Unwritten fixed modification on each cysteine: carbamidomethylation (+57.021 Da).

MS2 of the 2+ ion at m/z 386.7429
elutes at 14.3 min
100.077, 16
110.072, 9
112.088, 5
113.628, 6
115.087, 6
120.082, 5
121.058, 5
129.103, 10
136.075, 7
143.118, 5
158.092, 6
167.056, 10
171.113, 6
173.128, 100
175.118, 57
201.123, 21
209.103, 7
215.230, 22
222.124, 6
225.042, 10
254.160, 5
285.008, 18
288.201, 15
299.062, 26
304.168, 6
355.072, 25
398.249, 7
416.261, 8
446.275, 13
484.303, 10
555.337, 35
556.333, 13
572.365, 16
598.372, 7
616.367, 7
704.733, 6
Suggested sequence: VTRAGIR
Conf.: 0.45
Lower-ranked matches: VTRAGLR (prob. 0.45)
Mass alone cannot separate the I and L versions.
Neutral mass: 771.471 Da
Peaks accounted for (top candidate):
| m/z | ion |
|---|---|
| 112.09 | immonium R-NH3 |
| 143.12 | int GI-CO |
| 158.09 | y1-NH3 |
| 171.11 | int GI |
| 173.13 | a2 |
| 175.12 | y1 |
| 201.12 | b2 |
| 288.20 | y2 |
| 398.25 | y4-H2O |
| 416.26 | y4 |
| 555.34 | y5-NH3 |
| 572.37 | y5 |
| 598.37 | b6 |

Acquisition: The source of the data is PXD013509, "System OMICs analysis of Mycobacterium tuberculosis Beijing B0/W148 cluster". This one is from Mycobacterium tuberculosis. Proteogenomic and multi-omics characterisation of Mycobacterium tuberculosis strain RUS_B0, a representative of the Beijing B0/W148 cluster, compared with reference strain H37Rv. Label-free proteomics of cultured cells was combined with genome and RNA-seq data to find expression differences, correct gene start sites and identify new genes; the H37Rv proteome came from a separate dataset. Sample conditions: material: cells; medium: Middlebrook 7H9 with OADC; extract: whole-cell lysate, in-gel trypsin digest. Enzyme used for proteolysis: trypsin. Instrument of acquisition: Q Exactive.